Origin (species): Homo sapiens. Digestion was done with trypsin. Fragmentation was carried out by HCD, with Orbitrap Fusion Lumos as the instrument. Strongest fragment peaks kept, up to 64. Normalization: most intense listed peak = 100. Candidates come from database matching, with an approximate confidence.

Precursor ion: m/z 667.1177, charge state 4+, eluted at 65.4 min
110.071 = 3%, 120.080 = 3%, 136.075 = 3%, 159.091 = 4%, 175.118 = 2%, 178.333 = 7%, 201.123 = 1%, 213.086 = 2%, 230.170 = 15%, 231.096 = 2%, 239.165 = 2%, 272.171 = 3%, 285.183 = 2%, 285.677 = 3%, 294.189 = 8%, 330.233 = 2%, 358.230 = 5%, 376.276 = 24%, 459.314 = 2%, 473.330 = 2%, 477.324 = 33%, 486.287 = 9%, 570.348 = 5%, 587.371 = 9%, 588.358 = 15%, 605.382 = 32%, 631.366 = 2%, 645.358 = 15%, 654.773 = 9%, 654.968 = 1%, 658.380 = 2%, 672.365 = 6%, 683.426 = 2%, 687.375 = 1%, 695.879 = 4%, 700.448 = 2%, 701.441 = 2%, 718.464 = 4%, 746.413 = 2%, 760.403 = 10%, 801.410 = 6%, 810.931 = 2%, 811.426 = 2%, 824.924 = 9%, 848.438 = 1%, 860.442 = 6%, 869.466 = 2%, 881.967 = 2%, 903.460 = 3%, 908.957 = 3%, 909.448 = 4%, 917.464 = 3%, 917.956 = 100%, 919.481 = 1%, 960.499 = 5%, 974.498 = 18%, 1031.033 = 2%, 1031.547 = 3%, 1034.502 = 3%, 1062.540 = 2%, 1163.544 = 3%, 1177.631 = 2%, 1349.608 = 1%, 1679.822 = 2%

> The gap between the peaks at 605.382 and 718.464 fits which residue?
The gap is 113.082, which matches leucine or isoleucine (L/I), residue mass 113.084.

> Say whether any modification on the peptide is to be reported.
Yes. Modification list: a TMT 6/10/11-plex tag on the N-terminus, a TMT 6/10/11-plex tag on K6 and a TMT 6/10/11-plex tag on K16.

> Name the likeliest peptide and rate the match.
[TMT6plex]-QQWEMK[TMT6plex]TEEADLLQTK[TMT6plex]
P(correct): 0.99
Competing matches: none in contention

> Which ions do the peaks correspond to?
917.956 b11^2, 477.324 y2, 605.382 y3, 376.276 y1, 974.498 b12^2, 645.358 b6^2, 230.170 intact tag, 588.358 y3-NH3, 760.403 b8^2, 824.924 b9^2, 486.287 b2, 587.371 y3-H2O, 294.189 y3-H2O^2, 860.442 b10^2, 801.410 b4, 672.365 b3, 358.230 b1, 159.091 immonium W, 718.464 y4, 909.448 b11-NH3^2, 695.879 b7^2, 908.957 b11-H2O^2, 459.314 y2-H2O, 1031.033 b13^2, 700.448 y4-H2O, 701.441 y4-NH3, 213.086 internal-TE-H2O, 330.233 a1, 239.165 y2^2, 231.096 internal-TE, 687.375 b7-NH3^2

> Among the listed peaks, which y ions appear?
y1, y2, y3 and y4.

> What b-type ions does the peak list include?
b1, b2, b3, b4, b6, b7, b8, b9, b10, b11, b12 and b13.

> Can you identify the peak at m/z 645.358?
m/z 645.358: b6^2, the first 6 residues (QQWEMK), charge 2+.

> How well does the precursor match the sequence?
The theoretical m/z is 667.1173, which gives an error of +0.6 ppm.